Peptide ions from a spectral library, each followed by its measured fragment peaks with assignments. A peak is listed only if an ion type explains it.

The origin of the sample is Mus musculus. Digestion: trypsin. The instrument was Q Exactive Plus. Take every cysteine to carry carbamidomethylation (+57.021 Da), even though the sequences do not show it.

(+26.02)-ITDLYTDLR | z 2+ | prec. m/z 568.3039
<86.097, 100> = immonium L/I
<112.112, 26> = a(1)
<136.076, 20> = immonium Y
<175.119, 17> = y(1)
<213.160, 61> = a(2)
<223.144, 10> = b(2)-H2O
<241.154, 25> = b(2)
<271.177, 4> = y(2)-NH3
<288.203, 80> = y(2)
<338.171, 13> = b(3)-H2O
<356.181, 39> = b(3)
<469.266, 7> = b(4)
<504.278, 11> = y(4)
<667.340, 30> = y(5)
<780.422, 26> = y(6)
<895.451, 51> = y(7)
<996.500, 4> = y(8)
Confidence in the match: probable